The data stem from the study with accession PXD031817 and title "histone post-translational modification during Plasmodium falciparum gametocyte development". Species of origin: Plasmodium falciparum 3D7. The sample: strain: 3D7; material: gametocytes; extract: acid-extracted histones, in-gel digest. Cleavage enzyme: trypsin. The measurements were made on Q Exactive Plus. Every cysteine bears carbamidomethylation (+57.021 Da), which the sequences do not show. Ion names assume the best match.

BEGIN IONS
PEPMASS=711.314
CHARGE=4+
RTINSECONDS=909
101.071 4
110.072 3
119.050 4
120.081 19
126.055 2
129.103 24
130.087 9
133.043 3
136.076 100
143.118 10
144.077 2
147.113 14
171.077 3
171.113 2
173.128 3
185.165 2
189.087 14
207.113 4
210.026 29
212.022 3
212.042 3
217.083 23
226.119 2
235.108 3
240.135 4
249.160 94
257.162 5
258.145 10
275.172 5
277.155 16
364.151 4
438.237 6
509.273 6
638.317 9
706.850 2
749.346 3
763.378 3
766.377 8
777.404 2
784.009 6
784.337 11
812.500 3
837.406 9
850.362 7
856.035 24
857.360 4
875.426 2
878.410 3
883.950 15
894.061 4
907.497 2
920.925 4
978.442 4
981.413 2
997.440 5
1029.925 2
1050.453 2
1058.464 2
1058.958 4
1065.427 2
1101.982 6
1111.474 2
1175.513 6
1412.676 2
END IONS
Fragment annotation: 147.113 (y1), 275.172 (y2), 438.237 (y3), 509.273 (y4), 638.317 (y5), 766.377 (y6), 837.406 (y7), 997.440 (y8), 1111.474 (y9), 920.925 (y16²⁺), 978.442 (y17²⁺), 1058.464 (y18²⁺), 1101.982 (y19²⁺), 1175.513 (y20²⁺), 784.009 (y20³⁺), 856.035 (y22³⁺), 277.155 (b2), 129.103 (y1-H2O), 130.087 (y1-NH3), 257.162 (y2-H2O), 258.145 (y2-NH3), 749.346 (y6-NH3), 1029.925 (b18-H2O²⁺), 249.160 (a2), 189.087 (SE-CO internal), 207.113 (FS-CO internal), 217.083 (SE internal), 235.108 (FS internal), 364.151 (SEF internal), 101.071 (imm Q), 120.081 (imm F), 133.043 (imm C(cam)), 136.076 (imm Y), 784.337 (y20³⁺ isotope), 1058.958 (y18²⁺ isotope)
Peptide: YISEFSCDEGKKEASNCAQEAYQK (confidence 0.99)
Chemical formula: C119H180N32O45S2 | Calculated monoisotopic mass: 2841.2222 Da | From protein: 14-3-3 protein I (14-3-3I, C0H4V6) | Species: Plasmodium falciparum | Order taken from the database: Y1-I2, S3-E4, E9-S15